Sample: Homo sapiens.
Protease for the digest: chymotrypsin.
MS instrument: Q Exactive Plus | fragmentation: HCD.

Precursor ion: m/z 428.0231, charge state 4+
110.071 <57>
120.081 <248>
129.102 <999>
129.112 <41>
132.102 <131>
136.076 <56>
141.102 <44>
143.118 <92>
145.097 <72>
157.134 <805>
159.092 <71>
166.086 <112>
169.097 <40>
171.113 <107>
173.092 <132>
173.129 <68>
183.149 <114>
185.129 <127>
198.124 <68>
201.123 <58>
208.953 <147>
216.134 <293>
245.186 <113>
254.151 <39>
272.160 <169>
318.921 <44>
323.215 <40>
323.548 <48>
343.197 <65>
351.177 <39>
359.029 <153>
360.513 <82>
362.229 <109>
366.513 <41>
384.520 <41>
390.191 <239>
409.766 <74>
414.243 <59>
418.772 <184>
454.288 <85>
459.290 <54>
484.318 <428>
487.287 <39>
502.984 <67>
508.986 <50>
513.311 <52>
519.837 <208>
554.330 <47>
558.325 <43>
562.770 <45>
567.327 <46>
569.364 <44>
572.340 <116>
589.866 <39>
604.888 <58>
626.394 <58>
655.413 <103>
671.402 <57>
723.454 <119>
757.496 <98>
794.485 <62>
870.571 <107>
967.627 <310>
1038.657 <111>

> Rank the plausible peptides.
AISKTAVAPIERVKLL
P(correct): 99%
Other contenders: none close

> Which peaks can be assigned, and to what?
{"y1": 132.102, "y2": 245.186, "y6": 757.496, "y7": 870.571, "y8": 967.627, "y8^2": 484.318, "y8^3": 323.215, "y9": 1038.657, "y9^2": 519.837, "y10^2": 569.364, "y11^2": 604.888, "y12^2": 655.413, "y14^3": 508.986, "b2": 185.129, "b3": 272.160, "b6": 572.340, "b7": 671.402, "b3-18": 254.151, "b6-18": 554.330, "a2": 157.134, "int. AP-28": 141.102, "int. AV-28": 143.118, "int. TA-28": 145.097, "int. AP": 169.097, "int. AV": 171.113, "int. TA": 173.092, "int. IS-28": 173.129, "int. SK-18": 198.124, "int. IS": 201.123, "int. SK": 216.134, "int. TAVA": 343.197, "int. ERVK": 513.311, "int. PIERVK": 723.454, "Imm-R": 129.112, "y8^3 isotope": 323.548}

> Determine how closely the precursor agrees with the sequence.
We calculate m/z 428.0225, so the error is +1.3 ppm.